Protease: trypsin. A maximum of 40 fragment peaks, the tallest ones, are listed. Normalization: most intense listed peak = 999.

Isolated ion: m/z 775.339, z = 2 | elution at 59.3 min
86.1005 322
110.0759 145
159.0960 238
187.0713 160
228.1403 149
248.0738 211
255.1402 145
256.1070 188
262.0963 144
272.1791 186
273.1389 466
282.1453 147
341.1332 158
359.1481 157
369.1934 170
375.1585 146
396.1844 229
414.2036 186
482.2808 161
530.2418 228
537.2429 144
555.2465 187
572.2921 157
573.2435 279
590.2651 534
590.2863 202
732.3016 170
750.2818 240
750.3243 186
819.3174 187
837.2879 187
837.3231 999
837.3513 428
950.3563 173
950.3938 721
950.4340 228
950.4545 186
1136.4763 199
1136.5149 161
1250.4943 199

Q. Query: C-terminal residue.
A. R = arginine.

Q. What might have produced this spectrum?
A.
1. EGINWISC(cam)PTC(cam)GR | 0.99

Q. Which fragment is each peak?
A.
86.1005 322 ?
110.0759 145 ?
159.0960 238 ?
187.0713 160 b2
228.1403 149 ?
248.0738 211 ?
255.1402 145 ?
256.1070 188 ?
262.0963 144 ?
272.1791 186 ?
273.1389 466 ?
282.1453 147 b3-H2O
341.1332 158 ?
359.1481 157 ?
369.1934 170 ?
375.1585 146 y3-NH3
396.1844 229 b4-H2O
414.2036 186 b4
482.2808 161 ?
530.2418 228 ?
537.2429 144 ?
555.2465 187 ?
572.2921 157 ?
573.2435 279 y5-NH3
590.2651 534 y5
590.2863 202 ?
732.3016 170 y6-H2O
750.2818 240 y6
750.3243 186 ?
819.3174 187 y7-H2O
837.2879 187 ?
837.3231 999 y7
837.3513 428 ?
950.3563 173 ?
950.3938 721 ?
950.4340 228 y8
950.4545 186 ?
1136.4763 199 ?
1136.5149 161 y9
1250.4943 199 y10

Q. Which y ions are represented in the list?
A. y5, y6, y7, y8, y9 and y10.

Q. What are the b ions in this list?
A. b2 and b4.

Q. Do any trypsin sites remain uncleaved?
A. No site was missed.